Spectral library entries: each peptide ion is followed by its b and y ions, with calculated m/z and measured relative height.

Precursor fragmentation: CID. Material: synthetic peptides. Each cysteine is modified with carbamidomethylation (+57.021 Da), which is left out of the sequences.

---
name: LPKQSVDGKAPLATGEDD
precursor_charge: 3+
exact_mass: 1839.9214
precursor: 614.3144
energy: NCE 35
x: [249.072, 327.203, 378.114, 384.716, 435.136, 467.298, 477.274, 508.748, 512.793, 536.183, 537.259, 554.330, 561.319, 594.773, 607.221, 617.861, 644.307, 653.398, 687.823, 703.904, 720.305, 732.414, 751.852, 768.425, 796.936, 815.900, 817.357, 825.446, 854.449, 864.426, 888.395, 953.541, 1024.579, 1073.511, 1188.538]
RelativeIntensity: [0.120, 0.020, 0.020, 0.070, 0.080, 0.020, 0.150, 0.010, 0.140, 0.220, 0.090, 0.040, 0.100, 0.060, 0.040, 0.030, 0.070, 0.970, 0.020, 0.680, 0.020, 0.190, 0.030, 0.070, 1.000, 0.030, 0.080, 0.030, 0.460, 0.040, 0.040, 0.010, 0.010, 0.020, 0.010]
annotation: ["y2", "b6^2", "y3", "b7^2", "y4", "b4", "b9^2", "y10^2", "b10^2", "y5", "y11^2", "b5", "b11^2", "y12^2", "y6", "b12^2", "y13^2", "b6", "y14^2", "b14^2", "y7", "b15^2", "y15^2", "b7", "b16^2", "y16^2", "y8", "b8", "b17^2", "y17^2", "y9", "b9", "b10", "y11", "y12"]

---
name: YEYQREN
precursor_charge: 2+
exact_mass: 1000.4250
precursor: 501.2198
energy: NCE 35
x: [293.113, 355.167, 418.204, 419.688, 435.193, 456.177, 546.263, 584.235, 709.326, 740.336, 838.369, 869.379]
RelativeIntensity: [0.520, 0.060, 0.120, 0.160, 0.040, 0.080, 0.150, 0.030, 1.000, 0.040, 0.050, 0.080]
annotation: ["b2", "y5^2", "y3", "y6^2", "b6^2", "b3", "y4", "b4", "y5", "b5", "y6", "b6"]

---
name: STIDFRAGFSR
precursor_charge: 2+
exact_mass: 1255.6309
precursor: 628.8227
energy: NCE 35
x: [347.193, 420.727, 466.241, 478.241, 534.783, 537.278, 720.367, 995.495, 1082.526]
RelativeIntensity: [0.010, 1.000, 0.030, 0.040, 0.020, 0.090, 0.020, 0.010, 0.030]
annotation: ["y6^2", "y7^2", "y4", "y8^2", "y9^2", "y5", "b6", "b9", "b10"]

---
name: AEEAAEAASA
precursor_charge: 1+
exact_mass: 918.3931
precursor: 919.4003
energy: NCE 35
x: [330.130, 401.167, 472.204, 601.246, 672.284, 719.321, 743.321, 830.353]
RelativeIntensity: [0.010, 0.020, 0.040, 0.090, 0.300, 0.030, 1.000, 0.750]
annotation: ["b3", "b4", "b5", "b6", "b7", "y8", "b8", "b9"]

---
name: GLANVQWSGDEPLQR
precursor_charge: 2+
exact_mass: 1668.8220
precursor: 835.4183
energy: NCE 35
x: [303.178, 356.193, 407.706, 416.262, 451.222, 455.261, 513.314, 544.262, 583.320, 608.291, 642.357, 657.826, 714.847, 750.365, 757.384, 769.399, 806.908, 814.405, 856.431, 901.437, 913.453, 1028.480, 1087.517, 1157.522, 1215.575, 1254.575, 1314.644, 1367.659, 1428.687, 1495.718]
RelativeIntensity: [0.050, 0.040, 0.020, 0.030, 0.010, 0.170, 0.870, 0.020, 0.120, 0.060, 0.340, 0.060, 0.080, 0.210, 0.150, 0.280, 0.120, 0.710, 0.100, 0.950, 0.060, 0.200, 1.000, 0.360, 0.680, 0.010, 0.110, 0.040, 0.020, 0.080]
annotation: ["y2", "b4", "y7^2", "y3", "y8^2", "b5", "y4", "y9^2", "b6", "y10^2", "y5", "y11^2", "y12^2", "y13^2", "y6", "b7", "y14^2", "y7", "b8", "y8", "b9", "b10", "y9", "b11", "y10", "b12", "y11", "b13", "y12", "b14"]

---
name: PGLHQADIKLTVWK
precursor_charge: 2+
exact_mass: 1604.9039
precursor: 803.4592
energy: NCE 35
x: [268.166, 333.192, 360.177, 405.224, 416.719, 432.261, 444.289, 480.767, 501.803, 533.308, 537.321, 587.833, 601.351, 604.320, 637.367, 646.392, 669.880, 719.347, 726.422, 730.406, 754.933, 774.487, 832.431, 887.571, 960.526, 1002.598, 1073.635, 1174.658, 1201.694, 1273.726, 1338.753, 1451.837, 1459.806]
RelativeIntensity: [0.050, 0.520, 0.030, 0.340, 0.020, 0.210, 0.020, 0.020, 0.040, 0.760, 0.100, 0.110, 0.120, 0.410, 0.320, 0.350, 0.950, 0.960, 0.290, 0.920, 0.180, 0.530, 0.580, 0.810, 0.300, 0.440, 1.000, 0.190, 0.590, 0.670, 0.070, 0.020, 0.350]
annotation: ["b3", "y2", "b7^2", "b4", "b8^2", "y3", "y7^2", "b9^2", "y8^2", "y4", "y9^2", "b11^2", "y10^2", "b6", "b12^2", "y5", "y11^2", "b7", "y12^2", "b13^2", "y13^2", "y6", "b8", "y7", "b9", "y8", "y9", "b11", "y10", "b12", "y11", "y12", "b13"]

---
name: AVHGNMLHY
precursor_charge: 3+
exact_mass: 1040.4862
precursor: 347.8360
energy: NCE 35
x: [171.113, 182.081, 183.100, 216.616, 240.122, 282.136, 305.642, 308.172, 319.140, 339.157, 365.193, 430.713, 432.224, 436.198, 479.236, 485.732, 563.265, 610.277, 723.361]
RelativeIntensity: [0.030, 0.130, 0.020, 0.040, 0.040, 0.270, 0.070, 0.030, 0.200, 0.060, 0.020, 0.300, 1.000, 0.360, 0.150, 0.370, 0.180, 0.040, 0.030]
annotation: ["b2", "y1", "b4^2", "y3^2", "b5^2", "y4^2", "b6^2", "b3", "y2", "y5^2", "b4", "b8^2", "y3", "y7^2", "b5", "y8^2", "y4", "b6", "b7"]

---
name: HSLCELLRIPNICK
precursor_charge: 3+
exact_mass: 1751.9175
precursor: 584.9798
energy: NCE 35
x: [225.098, 307.143, 420.228, 498.213, 505.266, 561.808, 563.842, 610.334, 627.255, 628.363, 631.323, 667.356, 708.379, 723.898, 740.340, 744.407, 764.921, 803.913, 808.437, 900.508, 1122.609]
RelativeIntensity: [0.077, 0.138, 0.031, 0.015, 0.062, 0.092, 0.231, 0.031, 0.062, 0.031, 0.154, 0.323, 0.154, 0.292, 0.046, 0.062, 0.584, 0.231, 1.000, 0.015, 0.046]
annotation: ["b2", "y2", "y3", "b4", "b8^2", "b9^2", "y9^2", "b10^2", "b5", "y10^2", "y5", "b11^2", "y11^2", "b12^2", "b6", "y6", "y12^2", "b13^2", "y13^2", "y7", "b9"]

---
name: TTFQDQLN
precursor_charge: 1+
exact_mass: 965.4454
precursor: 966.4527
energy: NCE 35
x: [374.203, 478.230, 489.230, 593.257, 617.289, 721.315, 764.357, 834.399]
RelativeIntensity: [0.020, 0.070, 0.050, 0.140, 0.140, 0.250, 0.350, 1.000]
annotation: ["y3", "b4", "y4", "b5", "y5", "b6", "y6", "b7"]

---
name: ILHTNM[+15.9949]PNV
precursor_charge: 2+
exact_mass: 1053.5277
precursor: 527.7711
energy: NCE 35
x: [227.175, 232.129, 329.182, 364.234, 412.210, 414.687, 465.282, 469.232, 471.229, 476.217, 579.325, 590.260, 691.308, 726.360, 823.413, 828.367, 937.456]
RelativeIntensity: [0.023, 0.034, 0.678, 0.092, 0.034, 0.023, 0.046, 0.874, 0.011, 0.069, 0.069, 0.023, 0.057, 1.000, 0.023, 0.057, 0.046]
annotation: ["b2", "y2", "y3", "b3", "b7^2", "y7^2", "b4", "b8^2", "y8^2", "y4", "b5", "y5", "y6", "b6", "b7", "y7", "b8"]

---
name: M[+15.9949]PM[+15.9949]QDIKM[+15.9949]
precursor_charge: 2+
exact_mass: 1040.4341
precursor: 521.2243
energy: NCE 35
x: [166.053, 245.095, 294.148, 392.131, 399.180, 407.232, 447.707, 635.216, 650.318, 748.300, 797.353, 876.395, 894.406]
RelativeIntensity: [0.259, 0.111, 0.444, 0.037, 0.222, 1.000, 0.111, 0.741, 0.111, 0.519, 0.222, 0.333, 0.037]
annotation: ["y1", "b2", "y2", "b3", "y6^2", "y3", "y7^2", "b5", "y5", "b6", "y6", "b7", "y7"]

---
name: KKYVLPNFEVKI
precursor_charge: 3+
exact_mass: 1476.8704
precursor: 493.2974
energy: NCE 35
x: [257.197, 260.197, 316.710, 318.192, 359.265, 365.237, 420.261, 422.258, 423.740, 480.282, 519.329, 560.313, 609.848, 611.348, 632.413, 635.376, 673.895, 675.395, 729.466, 749.419, 843.509, 846.472, 1218.688]
RelativeIntensity: [0.010, 0.040, 0.130, 0.050, 0.140, 0.060, 0.030, 0.120, 1.000, 0.100, 0.050, 0.200, 0.140, 0.010, 0.370, 0.180, 0.300, 0.170, 0.010, 0.080, 0.020, 0.210, 0.010]
annotation: ["b2", "y2", "b5^2", "y5^2", "y3", "b6^2", "b3", "b7^2", "y7^2", "y8^2", "b4", "b9^2", "b10^2", "y10^2", "b5", "y5", "b11^2", "y11^2", "b6", "y6", "b7", "y7", "b10"]

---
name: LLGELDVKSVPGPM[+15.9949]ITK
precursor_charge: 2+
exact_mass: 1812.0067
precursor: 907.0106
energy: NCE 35
x: [413.239, 586.839, 605.333, 641.350, 662.354, 700.895, 740.419, 759.407, 793.927, 833.958, 850.469, 858.475, 868.514, 945.507, 955.546, 1054.614, 1073.602, 1172.671, 1287.698, 1400.782]
RelativeIntensity: [0.026, 0.026, 0.051, 0.103, 0.051, 0.077, 0.154, 1.000, 0.231, 0.026, 0.051, 0.154, 0.077, 0.282, 0.128, 0.615, 0.205, 0.179, 0.103, 0.051]
annotation: ["b4", "y11^2", "y5", "b6", "y6", "y13^2", "b7", "y7", "y15^2", "b16^2", "y16^2", "y8", "b8", "y9", "b9", "b10", "y10", "y11", "y12", "y13"]